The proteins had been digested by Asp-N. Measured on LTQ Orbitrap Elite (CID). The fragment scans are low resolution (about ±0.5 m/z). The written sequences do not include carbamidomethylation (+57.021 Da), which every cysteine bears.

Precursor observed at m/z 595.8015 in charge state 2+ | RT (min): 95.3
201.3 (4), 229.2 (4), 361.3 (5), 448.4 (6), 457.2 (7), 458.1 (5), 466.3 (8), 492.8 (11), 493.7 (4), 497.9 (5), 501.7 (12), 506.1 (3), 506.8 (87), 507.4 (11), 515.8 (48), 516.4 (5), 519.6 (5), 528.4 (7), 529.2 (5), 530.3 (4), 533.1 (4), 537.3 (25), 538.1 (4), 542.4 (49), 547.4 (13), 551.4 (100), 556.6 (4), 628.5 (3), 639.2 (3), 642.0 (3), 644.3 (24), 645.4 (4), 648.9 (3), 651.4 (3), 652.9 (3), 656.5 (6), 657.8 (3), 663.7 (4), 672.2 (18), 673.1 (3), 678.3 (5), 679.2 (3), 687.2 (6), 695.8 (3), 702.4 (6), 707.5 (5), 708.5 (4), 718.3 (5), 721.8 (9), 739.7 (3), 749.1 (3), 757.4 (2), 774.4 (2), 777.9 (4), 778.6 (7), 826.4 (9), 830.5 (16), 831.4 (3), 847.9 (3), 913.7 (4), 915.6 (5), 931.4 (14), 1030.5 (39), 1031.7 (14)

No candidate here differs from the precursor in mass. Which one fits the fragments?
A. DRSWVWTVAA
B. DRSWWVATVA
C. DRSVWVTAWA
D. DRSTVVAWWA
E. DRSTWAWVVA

Answer: A

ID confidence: high
Identified fragments:
361.3: y4
466.3: b7^2+
515.8: b8^2+
528.4: b4-17
542.4: b9-18^2+
547.4: y5
551.4: b9^2+
628.5: y6-18
644.3: b5
645.4: b5 isotope
830.5: b6
831.4: b6 isotope
931.4: b7
1030.5: b8
1031.7: b8 isotope